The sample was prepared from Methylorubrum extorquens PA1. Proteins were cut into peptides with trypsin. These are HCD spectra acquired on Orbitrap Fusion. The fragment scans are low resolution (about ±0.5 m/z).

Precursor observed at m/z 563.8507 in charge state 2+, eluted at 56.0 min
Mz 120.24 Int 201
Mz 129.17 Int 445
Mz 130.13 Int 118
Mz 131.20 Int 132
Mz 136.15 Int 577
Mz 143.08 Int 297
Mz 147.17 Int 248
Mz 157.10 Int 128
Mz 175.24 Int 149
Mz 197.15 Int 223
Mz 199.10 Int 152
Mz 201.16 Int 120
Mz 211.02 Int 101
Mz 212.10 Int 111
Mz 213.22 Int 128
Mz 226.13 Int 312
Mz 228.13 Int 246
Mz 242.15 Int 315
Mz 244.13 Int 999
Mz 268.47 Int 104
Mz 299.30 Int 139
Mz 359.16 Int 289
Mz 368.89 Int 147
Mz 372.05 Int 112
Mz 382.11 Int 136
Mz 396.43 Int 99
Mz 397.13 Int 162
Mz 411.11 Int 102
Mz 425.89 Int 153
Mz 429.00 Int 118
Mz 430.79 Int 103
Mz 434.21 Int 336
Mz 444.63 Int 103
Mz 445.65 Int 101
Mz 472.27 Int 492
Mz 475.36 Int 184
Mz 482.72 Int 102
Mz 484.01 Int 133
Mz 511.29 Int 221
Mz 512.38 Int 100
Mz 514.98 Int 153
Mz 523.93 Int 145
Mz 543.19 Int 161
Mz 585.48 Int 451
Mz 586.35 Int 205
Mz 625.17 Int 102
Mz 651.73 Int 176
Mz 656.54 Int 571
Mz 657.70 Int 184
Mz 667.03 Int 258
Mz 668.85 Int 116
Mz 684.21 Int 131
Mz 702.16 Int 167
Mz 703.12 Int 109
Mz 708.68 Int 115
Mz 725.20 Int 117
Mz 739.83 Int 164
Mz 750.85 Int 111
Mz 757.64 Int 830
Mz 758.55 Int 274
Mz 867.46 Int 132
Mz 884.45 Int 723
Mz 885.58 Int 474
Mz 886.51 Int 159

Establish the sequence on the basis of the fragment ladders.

The precursor is at m/z 563.8507, its charge is 2+, and its neutral mass is 1125.687 Da.

Stepping through the y ions from the C-terminus, beginning from water plus a proton (19.018):
y1 175.24: +156.22 = R
y3 359.16: +183.92 = a gap (could be A + L/I, or P + S, in either order)
y4 472.27: +113.11 = L/I
y5 585.48: +113.21 = L/I
y6 656.54: +71.06 = A
y7 757.64: +101.10 = T
y8 885.58: +127.94 = K/Q
Taking the last y ion from MH+ leaves 241.11 = a gap (could be K/Q + L/I, in either order)

The b series goes from the N-terminus, and its starting value is a proton (1.007):
b2 143.08: +142.07 = tentatively A + A
b3 242.15: +99.07 = V

Putting the steps together: [142.07]V(K/Q)TALL[183.92]R. This is not a full sequence. L is written for L/I.

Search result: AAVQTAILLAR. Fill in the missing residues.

AA weighs 142.074, for the gap of 142.07.
LA weighs 184.121, for the gap of 183.92.
Its calculated mass is 1125.687 Da, and the precursor gives 1125.687.

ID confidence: very high
Explained peaks:
| m/z | ion |
|---|---|
| 757.64 | y7 |
| 656.54 | y6 |
| 472.27 | y4 |
| 885.58 | y8 |
| 585.48 | y5 |
| 242.15 | b3 |
| 143.08 | b2 |
| 359.16 | y3 |
| 758.55 | y7 isotope |
| 228.13 | y2-H2O |
| 586.35 | y5 isotope |
| 657.70 | y6 isotope |
| 886.51 | y8 isotope |
| 175.24 | y1 |
| 157.10 | y1-H2O |